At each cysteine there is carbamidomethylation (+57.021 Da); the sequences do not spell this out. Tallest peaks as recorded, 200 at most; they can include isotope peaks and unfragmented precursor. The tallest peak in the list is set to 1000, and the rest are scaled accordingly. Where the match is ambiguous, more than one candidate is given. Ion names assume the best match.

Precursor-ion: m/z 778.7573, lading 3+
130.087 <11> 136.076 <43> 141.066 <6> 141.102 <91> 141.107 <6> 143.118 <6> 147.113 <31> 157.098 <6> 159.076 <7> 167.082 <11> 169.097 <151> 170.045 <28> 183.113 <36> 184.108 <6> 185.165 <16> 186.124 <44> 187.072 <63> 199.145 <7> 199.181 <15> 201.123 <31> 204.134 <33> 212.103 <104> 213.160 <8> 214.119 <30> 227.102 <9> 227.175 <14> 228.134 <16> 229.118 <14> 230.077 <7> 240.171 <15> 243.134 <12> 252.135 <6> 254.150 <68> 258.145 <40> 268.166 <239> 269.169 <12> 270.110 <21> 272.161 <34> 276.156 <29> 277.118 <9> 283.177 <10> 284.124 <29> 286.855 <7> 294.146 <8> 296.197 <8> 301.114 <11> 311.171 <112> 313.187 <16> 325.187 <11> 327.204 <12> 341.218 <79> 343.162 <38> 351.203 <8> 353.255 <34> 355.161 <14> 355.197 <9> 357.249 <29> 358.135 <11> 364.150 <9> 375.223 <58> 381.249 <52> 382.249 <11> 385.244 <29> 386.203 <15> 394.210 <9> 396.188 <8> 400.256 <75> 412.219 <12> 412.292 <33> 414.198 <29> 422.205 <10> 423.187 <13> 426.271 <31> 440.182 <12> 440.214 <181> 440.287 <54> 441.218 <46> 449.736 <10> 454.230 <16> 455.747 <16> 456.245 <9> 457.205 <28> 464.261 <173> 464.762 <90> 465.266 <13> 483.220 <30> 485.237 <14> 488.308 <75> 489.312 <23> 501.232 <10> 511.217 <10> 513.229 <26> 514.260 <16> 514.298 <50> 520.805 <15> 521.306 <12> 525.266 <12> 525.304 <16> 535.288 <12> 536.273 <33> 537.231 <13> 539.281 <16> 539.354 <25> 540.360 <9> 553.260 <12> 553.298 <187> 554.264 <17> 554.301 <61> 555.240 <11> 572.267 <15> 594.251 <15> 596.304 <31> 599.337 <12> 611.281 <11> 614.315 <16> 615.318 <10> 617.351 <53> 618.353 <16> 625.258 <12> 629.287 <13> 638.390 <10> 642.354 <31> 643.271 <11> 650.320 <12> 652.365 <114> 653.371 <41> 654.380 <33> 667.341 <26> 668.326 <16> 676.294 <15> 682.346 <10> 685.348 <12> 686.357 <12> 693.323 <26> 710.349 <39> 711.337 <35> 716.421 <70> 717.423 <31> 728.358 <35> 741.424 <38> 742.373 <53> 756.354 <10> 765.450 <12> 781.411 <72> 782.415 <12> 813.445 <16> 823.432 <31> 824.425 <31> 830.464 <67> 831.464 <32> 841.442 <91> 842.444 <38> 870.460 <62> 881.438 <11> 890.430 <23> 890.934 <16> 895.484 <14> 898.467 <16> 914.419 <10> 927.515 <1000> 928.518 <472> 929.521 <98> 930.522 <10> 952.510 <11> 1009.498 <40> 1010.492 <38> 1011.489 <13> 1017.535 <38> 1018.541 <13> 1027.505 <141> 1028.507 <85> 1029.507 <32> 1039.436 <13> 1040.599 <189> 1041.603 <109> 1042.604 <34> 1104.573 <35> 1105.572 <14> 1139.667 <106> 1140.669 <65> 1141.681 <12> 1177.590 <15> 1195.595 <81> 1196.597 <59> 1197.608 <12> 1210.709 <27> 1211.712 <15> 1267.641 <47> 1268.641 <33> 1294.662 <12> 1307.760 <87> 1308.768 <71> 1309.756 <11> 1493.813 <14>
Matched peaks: 130.087 y1-NH3; 141.066 internal-SA-H2O; 141.102 internal-PA-CO; 147.113 y1; 157.098 internal-GV; 159.076 internal-SA; 169.097 internal-PA; 183.113 b2-H2O; 184.108 internal-PN-CO; 185.165 internal-VI-CO; 186.124 internal-NV-CO; 187.072 internal-DA; 201.123 b2; 212.103 internal-PN; 213.160 internal-VI; 214.119 internal-NV; 227.102 internal-EP; 228.134 internal-IN; 229.118 internal-VE; 230.077 internal-ND; 243.134 internal-EI; 254.150 b3-H2O; 258.145 y2-H2O; 268.166 internal-PAV; 269.169 internal-PAV iso1; 272.161 b3; 276.156 y2; 284.124 internal-GEP; 301.114 internal-NDA; 311.171 internal-PNV; 325.187 internal-IPN; 343.162 internal-IND; 355.161 internal-GEPA; 357.249 a4; 358.135 internal-NDAG; 375.223 y3; 381.249 internal-PAVI; 382.249 internal-PAVI iso1; 385.244 b4; 386.203 internal-SAIN; 414.198 internal-AIND; 440.214 internal-PNVE; 441.218 internal-PNVE iso1; 455.747 y8-NH3++; 456.245 internal-NVEI; 464.261 y8++; 464.762 y8++ iso1; 465.266 y8++ iso2; 488.308 y4; 489.312 y4 iso1; 520.805 y9++; 521.306 y9++ iso1; 553.298 internal-PNVEI; 554.301 internal-PNVEI iso1; 596.304 b6-H2O; 599.337 y5-H2O; 614.315 b6; 615.318 b6 iso1; 617.351 y5; 618.353 y5 iso1; 652.365 internal-PNVEIV; 653.371 internal-PNVEIV iso1; 654.380 internal-PNVEIV iso2; 667.341 b7-H2O; 668.326 b7-NH3; 685.348 b7; 716.421 y6; 717.423 y6 iso1; 742.373 b8; 813.445 a9; 823.432 b9-H2O; 830.464 y7; 831.464 y7 iso1; 841.442 b9; 842.444 b9 iso1; 881.438 b10-NH3; 898.467 b10; 927.515 y8; 928.518 y8 iso1; 929.521 y8 iso2; 930.522 y8 iso3; 1009.498 b11-H2O; 1027.505 b11; 1028.507 b11 iso1; 1029.507 b11 iso2; 1040.599 y9; 1041.603 y9 iso1; 1042.604 y9 iso2; 1139.667 y10; 1140.669 y10 iso1; 1141.681 y10 iso2; 1177.590 b13-H2O; 1195.595 b13; 1196.597 b13 iso1; 1197.608 b13 iso2; 1210.709 y11; 1211.712 y11 iso1; 1294.662 b14; 1307.760 y12; 1308.768 y12 iso1; 1493.813 y14
Likeliest peptide: ISAINDAGVGEPAVIPNVEIVEK (prob. 99%)
Chemical formula: C103H172N26O35
Intensity explained: 76%
Cleavages seen: 20 of 22
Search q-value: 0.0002
Measured neutral mass: 2333.250 Da

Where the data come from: organism=Mus musculus. Recorded for this sample: material: soleus muscle fiber sarcoplasm, laser-microdissected; extract: tryptic digest. Proteolytic enzyme: trypsin. Spectra were acquired on Q Exactive.